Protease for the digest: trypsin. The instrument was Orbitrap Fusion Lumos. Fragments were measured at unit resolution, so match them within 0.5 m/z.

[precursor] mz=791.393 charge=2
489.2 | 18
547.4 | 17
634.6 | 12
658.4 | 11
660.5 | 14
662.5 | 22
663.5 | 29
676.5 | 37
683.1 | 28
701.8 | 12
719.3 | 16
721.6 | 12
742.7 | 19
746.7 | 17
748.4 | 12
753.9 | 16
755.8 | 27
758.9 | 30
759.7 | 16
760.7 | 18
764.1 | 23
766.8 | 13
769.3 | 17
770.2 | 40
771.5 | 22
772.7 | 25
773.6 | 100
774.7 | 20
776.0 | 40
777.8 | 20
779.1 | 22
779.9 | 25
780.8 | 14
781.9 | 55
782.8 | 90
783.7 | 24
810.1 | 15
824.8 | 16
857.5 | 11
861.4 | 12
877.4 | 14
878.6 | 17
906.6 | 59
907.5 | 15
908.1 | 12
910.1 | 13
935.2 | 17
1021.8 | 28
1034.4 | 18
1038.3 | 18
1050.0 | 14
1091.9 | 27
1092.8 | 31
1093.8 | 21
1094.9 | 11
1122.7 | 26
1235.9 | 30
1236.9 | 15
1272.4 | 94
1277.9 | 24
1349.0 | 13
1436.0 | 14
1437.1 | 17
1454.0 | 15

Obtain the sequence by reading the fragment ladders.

The precursor ion at m/z 791.393 carries charge 2+, so its neutral mass is 1580.771 Da.

y-ion ladder, read starting at the C-terminus, from H2O plus a proton (19.018):
y? 634.6: +615.6 = an unresolved gap
y? 721.6: +87.0 = S
y? 906.6: +185.0 = a gap, perhaps A + N, or G + K/Q
y? 1021.8: +115.2 = D
y? 1122.7: +100.9 = T
y? 1235.9: +113.2 = L/I
y? 1454.0: +218.1 = a gap, perhaps A + F, or A + M(+15.99), or C + D, or M + S
From the final y ion to the whole peptide (MH+): 127.8 = K/Q

From the N-terminus, the b series, with one proton (1.007) as its origin:
b? 676.5: +675.5 = an unresolved gap
b? 861.4: +184.9 = a gap, perhaps A + N, or G + K/Q
b? 1277.9: +416.5 = an unresolved gap
b? 1349.0: +71.1 = A
b? 1436.0: +87.0 = S
From: last b ion; to: whole peptide (MH+ - H2O); difference: 127.8 = K/Q

From b 1277.9, y 634.6 and the neutral mass: 329.7 = an unresolved gap

Combined: (K/Q)[218.1]LTD[184.9]S[329.7]AS(K/Q). These steps give only the mass of each gap. L is written for L/I.

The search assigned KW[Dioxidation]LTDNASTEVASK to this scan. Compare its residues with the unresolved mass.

218.1 Da is W[Dioxidation], whose residues add up to 218.069.
184.9 Da is NA, whose residues add up to 185.080.
329.7 Da is TEV, whose residues add up to 329.159.
Whole peptide: calculated 1580.768 Da, measured 1580.771.

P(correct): 90%
Fragment matches: b_6-NH3 (773.6), precursor-H2O(2+) (782.8), y_9 (906.6), b_5 (676.5), y_12 (1235.9), y_10 (1021.8), y_11 (1122.7), b_6-H2O (772.7), b_11 (1277.9), b_6-NH3 M+1 (774.7), y_9 M+1 (907.5), y_13 (1454.0), y_12 M+1 (1236.9), b_13 (1436.0), b_12 (1349.0), b_7 (861.4), y_7 (721.6), y_6 (634.6)